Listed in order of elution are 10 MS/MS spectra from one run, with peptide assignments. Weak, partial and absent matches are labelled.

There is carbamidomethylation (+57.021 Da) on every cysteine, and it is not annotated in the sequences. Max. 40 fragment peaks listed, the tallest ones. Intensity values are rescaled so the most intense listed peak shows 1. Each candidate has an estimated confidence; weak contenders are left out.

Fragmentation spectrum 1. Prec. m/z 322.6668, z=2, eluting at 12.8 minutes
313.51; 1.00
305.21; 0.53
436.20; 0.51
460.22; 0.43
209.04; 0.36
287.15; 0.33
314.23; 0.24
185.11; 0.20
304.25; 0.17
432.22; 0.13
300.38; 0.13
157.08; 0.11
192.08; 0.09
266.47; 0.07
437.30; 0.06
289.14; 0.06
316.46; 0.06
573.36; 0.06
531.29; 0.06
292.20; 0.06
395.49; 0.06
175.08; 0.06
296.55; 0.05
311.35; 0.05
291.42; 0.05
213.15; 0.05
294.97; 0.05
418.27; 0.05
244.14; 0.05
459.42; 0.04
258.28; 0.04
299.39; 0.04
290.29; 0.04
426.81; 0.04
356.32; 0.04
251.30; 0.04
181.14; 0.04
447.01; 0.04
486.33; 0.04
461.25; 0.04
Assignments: no ion series assigned
Top hit: unassigned
Observed mass: 643.319 Da

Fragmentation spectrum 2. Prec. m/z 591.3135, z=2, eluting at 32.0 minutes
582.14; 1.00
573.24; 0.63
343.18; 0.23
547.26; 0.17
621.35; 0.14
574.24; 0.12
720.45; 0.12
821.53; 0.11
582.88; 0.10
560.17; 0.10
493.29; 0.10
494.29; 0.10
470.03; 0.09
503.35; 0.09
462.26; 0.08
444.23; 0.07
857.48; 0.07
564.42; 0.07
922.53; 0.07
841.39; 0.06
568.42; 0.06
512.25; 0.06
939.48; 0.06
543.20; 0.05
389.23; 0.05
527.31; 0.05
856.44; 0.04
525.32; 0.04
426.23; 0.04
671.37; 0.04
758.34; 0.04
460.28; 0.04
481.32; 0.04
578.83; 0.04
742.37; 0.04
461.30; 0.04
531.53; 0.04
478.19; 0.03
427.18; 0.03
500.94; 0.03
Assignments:
582.14 parent-H2O^2
343.18 b_4-H2O
621.35 y_5
720.45 y_6
821.53 y_7
493.29 y_4
503.35 y_9-H2O^2
462.26 b_5
444.23 b_5-H2O
922.53 y_8
671.37 b_7-H2O
Top hit: TGTTTVQFQAK, probable
Modifications: none
Elemental formula: C51H84N14O18
Precursor mass error: +3.1 ppm
Backbone bonds with an ion: 5 of 10
Organism: Bacillus subtilis
Observed mass: 1180.612 Da

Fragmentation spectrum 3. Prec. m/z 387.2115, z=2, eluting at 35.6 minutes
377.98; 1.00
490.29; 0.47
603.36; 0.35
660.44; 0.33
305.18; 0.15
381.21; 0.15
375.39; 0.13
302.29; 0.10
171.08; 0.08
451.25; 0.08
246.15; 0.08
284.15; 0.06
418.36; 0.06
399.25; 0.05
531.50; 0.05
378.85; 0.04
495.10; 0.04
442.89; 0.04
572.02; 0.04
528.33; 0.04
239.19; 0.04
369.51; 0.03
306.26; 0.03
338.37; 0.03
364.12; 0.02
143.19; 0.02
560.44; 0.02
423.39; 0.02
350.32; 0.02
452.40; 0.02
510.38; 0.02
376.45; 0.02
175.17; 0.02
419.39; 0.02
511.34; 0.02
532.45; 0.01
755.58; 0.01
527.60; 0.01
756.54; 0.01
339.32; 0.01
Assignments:
377.98 parent-H2O^2
490.29 y_4
603.36 y_5
660.44 y_6
381.21 b_4-H2O
375.39 y_3
302.29 y_5^2
171.08 b_2
246.15 y_2
284.15 b_3
399.25 b_4
528.33 b_5
143.19 a_2
376.45 y_3 M+1
175.17 y_1
Top hit: LGIDEAR, probable
Modifications: none
Elemental formula: C32H56N10O12
Precursor mass error: +0.7 ppm
Backbone bonds with an ion: 6 of 6
Organism: Bacillus subtilis
Observed mass: 772.408 Da

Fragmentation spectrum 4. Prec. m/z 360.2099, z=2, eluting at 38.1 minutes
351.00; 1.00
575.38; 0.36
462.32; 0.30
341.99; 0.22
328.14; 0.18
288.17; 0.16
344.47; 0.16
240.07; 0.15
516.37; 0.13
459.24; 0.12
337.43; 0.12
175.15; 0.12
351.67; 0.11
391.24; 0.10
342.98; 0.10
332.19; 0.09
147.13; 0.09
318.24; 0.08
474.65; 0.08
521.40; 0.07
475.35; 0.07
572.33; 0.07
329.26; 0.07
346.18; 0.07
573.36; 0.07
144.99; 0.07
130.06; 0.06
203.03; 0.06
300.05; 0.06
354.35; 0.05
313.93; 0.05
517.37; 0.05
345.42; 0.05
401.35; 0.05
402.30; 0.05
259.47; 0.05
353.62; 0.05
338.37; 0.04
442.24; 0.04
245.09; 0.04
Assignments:
351.00 parent-H2O^2
575.38 y_5
462.32 y_4
288.17 y_5^2
240.07 b_3-H2O
391.24 y_3
332.19 y_6^2
147.13 y_1
329.26 b_4
573.36 b_6
144.99 b_2
130.06 y_1-NH3
442.24 b_5
Top hit: GSIALMK, probable
Modifications: none
Elemental formula: C31H58N8O9S
Precursor mass error: +0.7 ppm
Backbone bonds with an ion: 6 of 6
Organism: Bacillus subtilis
Observed mass: 718.405 Da

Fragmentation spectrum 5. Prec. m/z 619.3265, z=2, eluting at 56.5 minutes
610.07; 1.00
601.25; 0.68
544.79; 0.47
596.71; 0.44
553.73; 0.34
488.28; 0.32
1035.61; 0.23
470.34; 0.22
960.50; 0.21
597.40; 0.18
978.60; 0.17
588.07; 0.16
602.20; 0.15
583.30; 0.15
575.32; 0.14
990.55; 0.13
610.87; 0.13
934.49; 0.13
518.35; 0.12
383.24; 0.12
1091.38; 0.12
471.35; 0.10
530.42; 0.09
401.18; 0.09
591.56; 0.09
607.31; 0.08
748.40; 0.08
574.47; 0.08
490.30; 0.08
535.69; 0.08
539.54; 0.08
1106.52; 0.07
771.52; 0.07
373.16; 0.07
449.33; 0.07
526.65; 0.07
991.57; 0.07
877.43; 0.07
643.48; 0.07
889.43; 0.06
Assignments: no ion series assigned
Top hit: no confident match
Observed mass: 1236.638 Da

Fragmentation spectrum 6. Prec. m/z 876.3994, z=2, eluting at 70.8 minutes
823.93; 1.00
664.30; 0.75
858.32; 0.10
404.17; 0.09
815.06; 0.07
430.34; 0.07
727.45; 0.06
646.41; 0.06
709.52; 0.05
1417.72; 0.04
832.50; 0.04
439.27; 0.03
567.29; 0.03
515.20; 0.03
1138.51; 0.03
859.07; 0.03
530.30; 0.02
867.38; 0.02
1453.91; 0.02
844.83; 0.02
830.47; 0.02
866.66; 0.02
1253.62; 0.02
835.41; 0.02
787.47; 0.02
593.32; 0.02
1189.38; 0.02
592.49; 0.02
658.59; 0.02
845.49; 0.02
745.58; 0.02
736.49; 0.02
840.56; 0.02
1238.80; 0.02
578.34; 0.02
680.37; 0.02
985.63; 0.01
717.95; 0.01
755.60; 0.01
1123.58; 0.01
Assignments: no ion series assigned
Top hit: none found
Observed mass: 1750.784 Da

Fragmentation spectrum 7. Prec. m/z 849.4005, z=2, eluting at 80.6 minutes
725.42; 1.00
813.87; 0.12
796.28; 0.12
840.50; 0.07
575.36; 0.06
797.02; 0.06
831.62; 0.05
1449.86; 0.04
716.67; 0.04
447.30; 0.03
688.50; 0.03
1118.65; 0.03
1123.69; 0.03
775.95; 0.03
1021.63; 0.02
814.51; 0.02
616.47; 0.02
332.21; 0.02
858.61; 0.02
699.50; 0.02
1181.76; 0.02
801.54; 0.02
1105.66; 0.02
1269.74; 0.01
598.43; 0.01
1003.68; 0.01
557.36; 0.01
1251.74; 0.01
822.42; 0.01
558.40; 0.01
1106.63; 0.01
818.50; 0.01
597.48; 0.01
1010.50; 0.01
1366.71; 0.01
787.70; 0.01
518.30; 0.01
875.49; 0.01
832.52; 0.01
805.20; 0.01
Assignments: no ion series assigned
Top hit: none found
Observed mass: 1696.786 Da

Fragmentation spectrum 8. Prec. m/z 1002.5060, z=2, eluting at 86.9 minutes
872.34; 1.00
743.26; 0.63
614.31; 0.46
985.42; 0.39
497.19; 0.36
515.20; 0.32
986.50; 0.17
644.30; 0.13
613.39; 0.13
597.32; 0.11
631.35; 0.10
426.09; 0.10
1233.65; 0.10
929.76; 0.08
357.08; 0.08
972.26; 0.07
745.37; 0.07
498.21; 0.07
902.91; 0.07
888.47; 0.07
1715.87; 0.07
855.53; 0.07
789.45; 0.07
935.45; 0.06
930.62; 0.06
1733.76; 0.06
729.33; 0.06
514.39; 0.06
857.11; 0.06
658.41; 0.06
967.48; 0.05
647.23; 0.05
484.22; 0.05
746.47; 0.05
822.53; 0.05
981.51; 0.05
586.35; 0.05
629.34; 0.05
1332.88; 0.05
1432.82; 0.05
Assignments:
644.30 y_6
929.76 y_9
745.37 y_7
1715.87 b_18-NH3
930.62 y_9 M+1
514.39 a_6
Top hit: VVQGSAMVDTSALTGESVPR, possible
Observed mass: 2002.997 Da

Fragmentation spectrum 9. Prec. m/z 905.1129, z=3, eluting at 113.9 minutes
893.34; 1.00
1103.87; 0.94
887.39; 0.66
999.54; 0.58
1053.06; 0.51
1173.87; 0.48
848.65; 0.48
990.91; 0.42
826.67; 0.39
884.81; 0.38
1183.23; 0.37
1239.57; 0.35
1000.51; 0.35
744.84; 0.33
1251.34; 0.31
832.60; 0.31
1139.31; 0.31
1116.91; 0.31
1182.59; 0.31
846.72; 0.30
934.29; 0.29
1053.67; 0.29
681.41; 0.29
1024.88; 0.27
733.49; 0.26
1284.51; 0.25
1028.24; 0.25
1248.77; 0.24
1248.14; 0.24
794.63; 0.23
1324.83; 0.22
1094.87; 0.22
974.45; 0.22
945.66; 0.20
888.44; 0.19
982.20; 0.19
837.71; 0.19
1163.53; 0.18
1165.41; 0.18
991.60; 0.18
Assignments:
1103.87 y_20^2
1053.06 y_19^2
832.60 y_23^3
1139.31 y_21^2
1182.59 y_22^2
846.72 b_17^2
681.41 y_5
1024.88 y_18^2
1284.51 b_24^2
1248.14 y_23^2
794.63 y_6 or b_16-NH3^2
1324.83 y_11
974.45 y_17^2
1163.53 b_22^2
Top hit: AFMSATGTTLTHGLTNSDLLEYEIK, probable
Modifications: none
Elemental formula: C119H189N29O41S
Precursor mass error: -5.4 ppm
Backbone bonds with an ion: 12 of 24
Organism: Bacillus subtilis
Observed mass: 2712.317 Da

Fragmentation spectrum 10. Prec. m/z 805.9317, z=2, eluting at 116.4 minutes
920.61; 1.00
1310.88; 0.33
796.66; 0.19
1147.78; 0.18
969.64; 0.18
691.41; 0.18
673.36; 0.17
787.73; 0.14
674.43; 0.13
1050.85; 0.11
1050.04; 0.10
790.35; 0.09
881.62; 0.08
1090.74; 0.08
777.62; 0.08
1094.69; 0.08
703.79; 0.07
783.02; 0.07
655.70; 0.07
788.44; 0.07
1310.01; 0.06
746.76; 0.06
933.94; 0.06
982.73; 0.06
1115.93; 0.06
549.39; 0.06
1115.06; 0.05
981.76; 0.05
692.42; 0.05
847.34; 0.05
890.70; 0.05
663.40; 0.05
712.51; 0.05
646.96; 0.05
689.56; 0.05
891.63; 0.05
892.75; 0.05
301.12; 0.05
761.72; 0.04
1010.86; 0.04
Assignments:
920.61 y_8
1310.88 y_12
796.66 parent-H2O^2
1147.78 y_11
691.41 b_7
673.36 b_7-H2O
1090.74 y_10
788.44 b_8
692.42 b_7 M+1
663.40 a_7
646.96 y_12-H2O^2
301.12 b_3
Top hit: NSVYGGIPSLFTVTR, probable
Modifications: none
Elemental formula: C73H115N19O22
Precursor mass error: +1.5 ppm
Backbone bonds with an ion: 5 of 14
Organism: Bacillus subtilis
Observed mass: 1609.849 Da

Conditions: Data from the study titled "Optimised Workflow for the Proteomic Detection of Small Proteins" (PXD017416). Material from Bacillus subtilis subsp. subtilis str. 168 was analysed. The sample: strain: 168 trp+; material: cells; extract: trypsin digest; method: LTQ Orbitrap Elite, CID. Digestion of the proteins employed trypsin. Fragmentation was done with CID. Low-resolution MS/MS; allow 0.5 m/z on fragment masses.